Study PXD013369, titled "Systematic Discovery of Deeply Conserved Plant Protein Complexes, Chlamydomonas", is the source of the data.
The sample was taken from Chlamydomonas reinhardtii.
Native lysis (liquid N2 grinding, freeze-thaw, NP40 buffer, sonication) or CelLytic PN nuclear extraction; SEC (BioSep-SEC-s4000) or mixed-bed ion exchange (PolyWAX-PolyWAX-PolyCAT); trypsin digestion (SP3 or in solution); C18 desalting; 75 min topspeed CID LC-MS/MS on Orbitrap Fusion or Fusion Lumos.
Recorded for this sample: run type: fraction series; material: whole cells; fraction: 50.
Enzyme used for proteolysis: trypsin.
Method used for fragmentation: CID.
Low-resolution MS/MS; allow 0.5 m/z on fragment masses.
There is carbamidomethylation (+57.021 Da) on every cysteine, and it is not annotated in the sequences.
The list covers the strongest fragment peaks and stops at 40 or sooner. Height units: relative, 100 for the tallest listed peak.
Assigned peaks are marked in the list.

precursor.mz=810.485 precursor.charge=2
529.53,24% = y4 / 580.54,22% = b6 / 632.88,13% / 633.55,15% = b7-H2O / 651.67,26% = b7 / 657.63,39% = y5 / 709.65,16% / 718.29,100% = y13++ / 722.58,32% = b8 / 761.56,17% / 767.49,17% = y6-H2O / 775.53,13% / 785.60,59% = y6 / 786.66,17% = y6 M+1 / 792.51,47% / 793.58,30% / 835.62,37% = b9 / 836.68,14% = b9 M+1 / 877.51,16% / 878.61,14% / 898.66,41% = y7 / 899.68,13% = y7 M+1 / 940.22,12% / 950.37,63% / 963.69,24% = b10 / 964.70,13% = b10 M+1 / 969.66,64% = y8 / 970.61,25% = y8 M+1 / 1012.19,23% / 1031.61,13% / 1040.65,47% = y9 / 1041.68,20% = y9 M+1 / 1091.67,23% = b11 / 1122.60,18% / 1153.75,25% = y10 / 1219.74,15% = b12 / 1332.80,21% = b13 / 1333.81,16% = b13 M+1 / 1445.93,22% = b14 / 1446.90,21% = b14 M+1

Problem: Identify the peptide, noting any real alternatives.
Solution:
#1 GQPALLAALQQQLLR - 99%

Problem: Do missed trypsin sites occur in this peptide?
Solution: None.

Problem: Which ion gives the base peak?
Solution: m/z 718.29 corresponds to y13++, i.e. the last 13 residues (PALLAALQQQLLR), charge 2+.

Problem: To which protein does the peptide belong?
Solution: Uncharacterized protein (CHLRE_19g750147v5, A0A2K3CNC6), residues 365 to 379.

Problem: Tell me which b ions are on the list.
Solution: b6, b7, b8, b9, b10, b11, b12, b13 and b14.